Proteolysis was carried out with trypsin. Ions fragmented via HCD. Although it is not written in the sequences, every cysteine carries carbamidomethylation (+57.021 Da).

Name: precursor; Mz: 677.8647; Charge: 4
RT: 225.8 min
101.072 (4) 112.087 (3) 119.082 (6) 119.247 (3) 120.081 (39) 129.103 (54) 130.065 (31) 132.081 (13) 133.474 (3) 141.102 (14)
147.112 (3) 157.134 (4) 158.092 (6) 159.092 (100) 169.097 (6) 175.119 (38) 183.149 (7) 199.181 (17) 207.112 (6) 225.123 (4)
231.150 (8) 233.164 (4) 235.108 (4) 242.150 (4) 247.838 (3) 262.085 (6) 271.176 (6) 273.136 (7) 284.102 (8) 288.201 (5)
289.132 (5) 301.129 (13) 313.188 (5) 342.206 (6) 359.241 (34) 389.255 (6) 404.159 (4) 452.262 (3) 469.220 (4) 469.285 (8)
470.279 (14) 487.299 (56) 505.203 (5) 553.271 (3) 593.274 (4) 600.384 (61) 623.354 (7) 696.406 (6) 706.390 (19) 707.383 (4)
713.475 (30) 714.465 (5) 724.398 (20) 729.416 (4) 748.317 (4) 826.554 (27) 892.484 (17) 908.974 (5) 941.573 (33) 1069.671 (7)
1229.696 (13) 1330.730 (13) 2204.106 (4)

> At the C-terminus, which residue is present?
R, arginine.

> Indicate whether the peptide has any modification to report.
No, none.

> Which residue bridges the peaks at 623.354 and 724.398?
The difference is 101.044, which corresponds to threonine (T), residue mass 101.048.

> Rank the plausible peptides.
KLFSFTPAWNWTCKDLLLQALR
Confidence in the match: very high

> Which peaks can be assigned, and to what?
immonium Q 101.072; immonium R-NH3 112.087; immonium F 120.081; internal PA-CO 141.102; y1-NH3 158.092; immonium W 159.092; internal PA 169.097; y1 175.119; internal FS-CO 207.112; internal FS 235.108; internal LQ 242.150; internal TC 262.085; y2-NH3 271.176; internal WN-CO 273.136; y2 288.201; internal CK 289.132; internal WN 301.129; internal LQA 313.188; y3 359.241; b3 389.255; internal CKD 404.159; internal PAWN 469.220; y4-H2O 469.285; y4-NH3 470.279; y4 487.299; internal TCKD 505.203; y5 600.384; b5 623.354; a6 696.406; b6-H2O 706.390; b6-NH3 707.383; y6 713.475; b6 724.398; y7 826.554; b8 892.484; y14^2 908.974; y8 941.573; y9 1069.671; y10 1229.696; y11 1330.730; b18-H2O 2204.106

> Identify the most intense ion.
The peak at m/z 159.092 comes from immonium W, that is, the immonium ion of tryptophan.